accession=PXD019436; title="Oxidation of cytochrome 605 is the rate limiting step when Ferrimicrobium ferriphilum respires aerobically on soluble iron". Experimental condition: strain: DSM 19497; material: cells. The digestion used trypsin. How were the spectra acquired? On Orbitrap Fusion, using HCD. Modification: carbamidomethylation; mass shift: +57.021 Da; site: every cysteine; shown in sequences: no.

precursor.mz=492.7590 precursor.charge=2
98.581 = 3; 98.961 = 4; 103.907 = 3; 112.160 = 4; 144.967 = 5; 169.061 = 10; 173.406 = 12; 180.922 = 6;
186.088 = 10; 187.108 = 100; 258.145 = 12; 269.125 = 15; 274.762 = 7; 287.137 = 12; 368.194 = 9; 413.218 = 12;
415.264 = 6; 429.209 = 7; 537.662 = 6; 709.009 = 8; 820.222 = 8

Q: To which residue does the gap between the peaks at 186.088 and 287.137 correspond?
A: The spacing of 101.049 matches threonine (T), whose residue mass is 101.048.

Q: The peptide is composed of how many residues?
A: The peptide is 11 residues long.

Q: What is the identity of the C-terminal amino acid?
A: A, that is, alanine.

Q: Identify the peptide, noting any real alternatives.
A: GQTVGLGNAPA
Match confidence: confident
Also possible: none found

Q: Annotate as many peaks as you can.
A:
| m/z | ion |
|---|---|
| 169.061 | b2-NH3+ |
| 186.088 | b2+ |
| 187.108 | y2+ |
| 258.145 | y3+ |
| 269.125 | b3-H2O+ |
| 287.137 | b3+ |
| 368.194 | b4-H2O+ |
| 429.209 | y5+ |

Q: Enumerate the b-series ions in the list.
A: b2 and b3.

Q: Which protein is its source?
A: N-acetylglucosaminyl-diphospho-decaprenol L-rhamnosyltransferase (wbbL1, A0A0D8FXU0), residues 940 to 950.

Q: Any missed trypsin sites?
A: None present.

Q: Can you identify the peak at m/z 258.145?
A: The peak at m/z 258.145 is assigned to y3+, which represents the last 3 residues (APA), charge 1+.